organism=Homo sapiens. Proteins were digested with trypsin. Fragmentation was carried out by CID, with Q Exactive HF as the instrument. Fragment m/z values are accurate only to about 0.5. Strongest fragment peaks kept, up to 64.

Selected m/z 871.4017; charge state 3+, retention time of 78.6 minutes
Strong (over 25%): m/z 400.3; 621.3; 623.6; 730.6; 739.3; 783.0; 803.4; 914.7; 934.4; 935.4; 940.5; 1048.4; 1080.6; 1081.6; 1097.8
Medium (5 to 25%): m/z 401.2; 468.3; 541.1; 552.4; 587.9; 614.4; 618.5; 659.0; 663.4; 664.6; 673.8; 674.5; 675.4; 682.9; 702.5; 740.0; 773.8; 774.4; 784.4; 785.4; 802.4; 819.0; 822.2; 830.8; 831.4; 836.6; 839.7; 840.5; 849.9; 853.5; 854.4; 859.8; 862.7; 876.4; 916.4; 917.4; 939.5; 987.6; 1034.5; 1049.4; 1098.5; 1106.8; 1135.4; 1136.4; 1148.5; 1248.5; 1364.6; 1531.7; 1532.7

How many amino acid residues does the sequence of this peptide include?
It contains 21 residues.

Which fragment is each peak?
y(8) (934.4); b(11)(2+) (739.3); y(8) iso1 (935.4); b(11)-H2O(2+) (730.6); y(9) (1048.4); b(12)(2+) (783.0); y(5) (621.3); y(10) (1135.4); b(10)-H2O(2+) (673.8); b(10)(2+) (682.9); b(5) (876.4); y(8)-NH3 (917.4); b(16)-H2O(2+) (987.6); y(9) iso1 (1049.4); b(8) (1148.5); b(10) (1364.6); y(11) (1248.5); y(10) iso1 (1136.4); y(8)-H2O (916.4); b(7) (1034.5); b(1) (468.3)

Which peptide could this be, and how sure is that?
[TMTpro]-YTSGYGTNSELSNPSETESER
How sure: 0.99

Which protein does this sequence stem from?
RNA-binding protein FXR1 (FXR1, P51114), residues 395 to 415.

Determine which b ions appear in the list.
b1, b5, b7, b8, b10, b11 and b12.

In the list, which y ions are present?
y5, y8, y9, y10 and y11.